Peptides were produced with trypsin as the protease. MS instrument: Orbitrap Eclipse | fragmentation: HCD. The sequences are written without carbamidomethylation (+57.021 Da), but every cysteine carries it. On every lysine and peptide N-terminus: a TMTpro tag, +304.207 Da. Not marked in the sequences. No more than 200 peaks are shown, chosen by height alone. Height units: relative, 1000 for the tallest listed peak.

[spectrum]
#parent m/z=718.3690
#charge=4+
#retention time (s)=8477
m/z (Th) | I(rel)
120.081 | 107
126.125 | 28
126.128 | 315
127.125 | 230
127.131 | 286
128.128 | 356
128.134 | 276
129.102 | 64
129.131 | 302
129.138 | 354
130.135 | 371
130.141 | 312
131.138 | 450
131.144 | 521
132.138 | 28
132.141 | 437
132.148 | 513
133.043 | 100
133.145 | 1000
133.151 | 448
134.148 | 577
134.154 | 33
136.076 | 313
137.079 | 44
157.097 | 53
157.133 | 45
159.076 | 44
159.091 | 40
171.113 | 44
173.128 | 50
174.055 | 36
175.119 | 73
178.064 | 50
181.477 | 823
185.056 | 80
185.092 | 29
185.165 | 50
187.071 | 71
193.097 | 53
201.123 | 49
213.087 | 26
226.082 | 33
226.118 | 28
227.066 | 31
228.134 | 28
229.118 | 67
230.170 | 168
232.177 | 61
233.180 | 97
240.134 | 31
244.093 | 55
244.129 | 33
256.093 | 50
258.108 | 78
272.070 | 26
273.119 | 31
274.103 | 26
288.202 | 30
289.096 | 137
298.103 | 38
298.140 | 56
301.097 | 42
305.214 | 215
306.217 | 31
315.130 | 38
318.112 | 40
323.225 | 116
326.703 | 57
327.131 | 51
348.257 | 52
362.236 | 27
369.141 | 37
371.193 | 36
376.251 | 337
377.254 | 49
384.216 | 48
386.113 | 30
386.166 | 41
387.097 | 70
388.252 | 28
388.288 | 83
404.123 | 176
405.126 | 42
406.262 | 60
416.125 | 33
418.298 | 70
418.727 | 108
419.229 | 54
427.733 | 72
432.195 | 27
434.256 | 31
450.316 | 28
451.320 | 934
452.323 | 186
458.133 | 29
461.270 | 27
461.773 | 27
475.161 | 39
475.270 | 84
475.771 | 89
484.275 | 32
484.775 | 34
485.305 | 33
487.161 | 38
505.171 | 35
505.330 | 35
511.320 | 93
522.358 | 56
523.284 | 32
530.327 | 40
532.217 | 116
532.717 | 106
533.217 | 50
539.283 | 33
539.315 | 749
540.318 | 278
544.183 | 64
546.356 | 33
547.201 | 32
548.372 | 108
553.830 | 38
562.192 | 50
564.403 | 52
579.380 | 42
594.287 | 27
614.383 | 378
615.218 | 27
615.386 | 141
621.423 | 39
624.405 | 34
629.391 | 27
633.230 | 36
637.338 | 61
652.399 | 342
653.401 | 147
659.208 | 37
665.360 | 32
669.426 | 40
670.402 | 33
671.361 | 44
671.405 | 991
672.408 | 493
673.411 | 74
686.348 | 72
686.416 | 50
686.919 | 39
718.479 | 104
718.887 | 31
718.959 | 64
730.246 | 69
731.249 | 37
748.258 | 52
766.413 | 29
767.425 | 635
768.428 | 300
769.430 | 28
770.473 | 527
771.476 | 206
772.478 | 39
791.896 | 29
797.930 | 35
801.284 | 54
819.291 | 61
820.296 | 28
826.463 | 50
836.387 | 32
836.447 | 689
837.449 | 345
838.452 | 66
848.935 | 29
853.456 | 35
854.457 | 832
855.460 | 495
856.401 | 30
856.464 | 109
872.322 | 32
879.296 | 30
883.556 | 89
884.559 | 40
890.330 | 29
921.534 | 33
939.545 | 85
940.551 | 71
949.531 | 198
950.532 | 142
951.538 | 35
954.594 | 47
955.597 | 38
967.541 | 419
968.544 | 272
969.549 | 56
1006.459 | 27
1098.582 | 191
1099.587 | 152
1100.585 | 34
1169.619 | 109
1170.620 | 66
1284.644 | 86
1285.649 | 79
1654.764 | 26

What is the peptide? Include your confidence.
1. AYIDSLMADGTCQDAAIVGYK | secure, 99%

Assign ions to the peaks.
reporter = 126.125, reporter = 126.128, reporter = 127.125, reporter = 127.131, reporter = 128.128, reporter = 128.134, internal-VG-CO = 129.102, reporter = 129.131, reporter = 129.138, reporter = 130.135, reporter = 130.141, reporter = 131.138, reporter = 131.144, reporter = 132.138, reporter = 132.141, reporter = 132.148, immonium C(cam) = 133.043, reporter = 133.145, reporter = 133.151, reporter = 134.148, reporter = 134.154, immonium Y = 136.076, immonium Y 13C = 137.079, internal-VG = 157.097, internal-GT = 159.076, internal-SL-CO = 173.128, internal-AD = 187.071, internal-SL = 201.123, internal-ID = 229.118, internal-QD = 244.093, internal-DGT-H2O = 256.093, internal-DAA = 258.108, internal-DGT = 274.103, internal-CQ = 289.096, tag ion = 305.214, tag ion 13C = 306.217, internal-QDA = 315.130, internal-MAD = 318.112, a1 = 348.257, internal-DAAI = 371.193, b1 = 376.251, b1 13C = 377.254, internal-QDAA = 386.166, internal-CQD = 404.123, internal-CQD 13C = 405.126, y1 = 451.320, y1 13C = 452.323, internal-CQDA = 475.161, internal-TCQD = 505.171, a2 = 511.320, b2 = 539.315, b2 13C = 540.318, y2 = 614.383, y2 13C = 615.386, a3 = 624.405, b3 = 652.399, b3 13C = 653.401, y3 = 671.405, y3 13C = 672.408, y3 13C2 = 673.411, b4 = 767.425, b4 13C = 768.428, b4 13C2 = 769.430, y4 = 770.473, y4 13C = 771.476, y4 13C2 = 772.478, a5 = 826.463, b5-H2O = 836.447, b5-H2O 13C = 837.449, b5-H2O 13C2 = 838.452, b5 = 854.457, b5 13C = 855.460, b5 13C2 = 856.464, y5 = 883.556, y5 13C = 884.559, a6 = 939.545, a6 13C = 940.551, b6-H2O = 949.531, b6-H2O 13C = 950.532, b6-H2O 13C2 = 951.538, y6 = 954.594, y6 13C = 955.597, b6 = 967.541, b6 13C = 968.544, b6 13C2 = 969.549, b7 = 1098.582, b7 13C = 1099.587, b7 13C2 = 1100.585, b8 = 1169.619, b8 13C = 1170.620, b9 = 1284.644, b9 13C = 1285.649

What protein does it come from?
Profilin-1 (Pfn1, P62962, Mus musculus), residues 6 to 26.